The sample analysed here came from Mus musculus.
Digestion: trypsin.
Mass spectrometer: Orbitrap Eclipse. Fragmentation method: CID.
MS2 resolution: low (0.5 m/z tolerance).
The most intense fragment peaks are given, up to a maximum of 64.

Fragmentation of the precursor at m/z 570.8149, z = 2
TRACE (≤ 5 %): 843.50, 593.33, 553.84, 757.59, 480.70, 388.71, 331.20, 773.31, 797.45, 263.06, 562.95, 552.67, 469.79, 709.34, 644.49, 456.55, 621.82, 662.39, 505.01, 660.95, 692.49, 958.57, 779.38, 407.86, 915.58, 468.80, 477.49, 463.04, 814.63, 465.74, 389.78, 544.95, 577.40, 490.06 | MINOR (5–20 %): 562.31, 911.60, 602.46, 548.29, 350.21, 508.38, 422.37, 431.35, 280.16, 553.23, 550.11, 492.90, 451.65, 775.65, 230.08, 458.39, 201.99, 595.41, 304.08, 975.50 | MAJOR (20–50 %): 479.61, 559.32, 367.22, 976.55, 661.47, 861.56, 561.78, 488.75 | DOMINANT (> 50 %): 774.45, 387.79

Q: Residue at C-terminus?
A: Phenylalanine (F).

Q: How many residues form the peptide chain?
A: The peptide has 8 residues.

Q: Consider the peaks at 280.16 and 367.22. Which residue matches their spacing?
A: The two peaks differ by 87.06; this matches serine (S), residue mass 87.03.

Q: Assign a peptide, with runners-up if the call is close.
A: (tmtpro)-GGELISNF 0.99

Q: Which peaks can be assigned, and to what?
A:
| m/z | ion |
|---|---|
| 263.06 | y2-NH3+ |
| 280.16 | y2+ |
| 350.21 | y3-NH3+ |
| 367.22 | y3+ |
| 548.29 | b3+ |
| 561.78 | precursor-H2O++ |
| 593.33 | y5+ |
| 661.47 | b4+ |
| 662.39 | b4+ M+1 |
| 774.45 | b5+ |
| 775.65 | b5+ M+1 |
| 779.38 | y7+ |
| 843.50 | b6-H2O+ |
| 861.56 | b6+ |
| 958.57 | b7-NH3+ |
| 975.50 | b7+ |

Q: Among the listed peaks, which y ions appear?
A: y2, y3, y5 and y7.

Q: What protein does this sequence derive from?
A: Phosducin (Pdc, Q9QW08), residues 192 to 199.

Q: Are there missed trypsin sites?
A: None present.